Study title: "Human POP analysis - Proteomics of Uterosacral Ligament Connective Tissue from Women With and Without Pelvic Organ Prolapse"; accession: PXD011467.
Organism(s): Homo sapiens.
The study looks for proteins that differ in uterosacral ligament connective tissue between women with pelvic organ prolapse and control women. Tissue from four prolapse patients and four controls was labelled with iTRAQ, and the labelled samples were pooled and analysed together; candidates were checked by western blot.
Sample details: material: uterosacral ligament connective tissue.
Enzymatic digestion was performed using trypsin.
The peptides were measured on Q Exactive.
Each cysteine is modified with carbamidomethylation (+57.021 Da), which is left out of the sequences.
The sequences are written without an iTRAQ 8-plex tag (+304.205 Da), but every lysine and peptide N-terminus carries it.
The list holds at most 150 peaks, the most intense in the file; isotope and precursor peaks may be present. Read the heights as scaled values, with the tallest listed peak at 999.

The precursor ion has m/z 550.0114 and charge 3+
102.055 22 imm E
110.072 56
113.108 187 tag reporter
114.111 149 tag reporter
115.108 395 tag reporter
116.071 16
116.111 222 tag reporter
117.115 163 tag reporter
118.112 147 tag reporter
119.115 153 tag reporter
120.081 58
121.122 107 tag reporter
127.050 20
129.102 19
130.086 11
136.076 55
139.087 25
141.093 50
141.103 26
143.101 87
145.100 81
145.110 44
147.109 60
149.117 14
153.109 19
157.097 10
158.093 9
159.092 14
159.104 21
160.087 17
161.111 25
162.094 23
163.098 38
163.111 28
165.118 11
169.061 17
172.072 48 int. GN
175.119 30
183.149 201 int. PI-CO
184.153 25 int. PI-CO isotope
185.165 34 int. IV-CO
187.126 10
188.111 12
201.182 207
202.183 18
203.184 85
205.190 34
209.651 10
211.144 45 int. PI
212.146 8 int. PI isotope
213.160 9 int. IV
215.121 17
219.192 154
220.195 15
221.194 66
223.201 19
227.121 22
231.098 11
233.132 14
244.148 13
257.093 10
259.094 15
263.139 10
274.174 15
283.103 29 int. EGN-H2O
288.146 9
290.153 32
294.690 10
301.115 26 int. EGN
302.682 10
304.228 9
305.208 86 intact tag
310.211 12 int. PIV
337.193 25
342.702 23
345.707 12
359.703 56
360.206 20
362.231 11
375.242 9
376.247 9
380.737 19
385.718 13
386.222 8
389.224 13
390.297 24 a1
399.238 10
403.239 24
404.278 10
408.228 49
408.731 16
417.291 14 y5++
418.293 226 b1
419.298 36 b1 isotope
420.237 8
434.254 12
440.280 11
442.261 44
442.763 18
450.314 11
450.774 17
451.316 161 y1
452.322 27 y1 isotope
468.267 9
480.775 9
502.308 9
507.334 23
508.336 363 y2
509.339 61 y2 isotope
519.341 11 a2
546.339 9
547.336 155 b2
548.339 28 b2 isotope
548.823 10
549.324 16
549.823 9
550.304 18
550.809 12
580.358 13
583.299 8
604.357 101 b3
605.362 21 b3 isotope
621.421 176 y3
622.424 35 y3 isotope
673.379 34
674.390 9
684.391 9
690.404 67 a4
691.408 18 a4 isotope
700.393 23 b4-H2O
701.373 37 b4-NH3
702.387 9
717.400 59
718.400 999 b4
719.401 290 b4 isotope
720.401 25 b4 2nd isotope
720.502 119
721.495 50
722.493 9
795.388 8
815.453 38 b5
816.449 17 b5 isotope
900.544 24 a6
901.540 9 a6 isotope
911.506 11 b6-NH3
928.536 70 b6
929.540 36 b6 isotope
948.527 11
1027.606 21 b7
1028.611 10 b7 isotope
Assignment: LEGNPIVLGK - confident, 99%
Chemical formula: C61[13C]14H130N18[15N]2O20; Bonds covered: 9 of 9; Species: Homo sapiens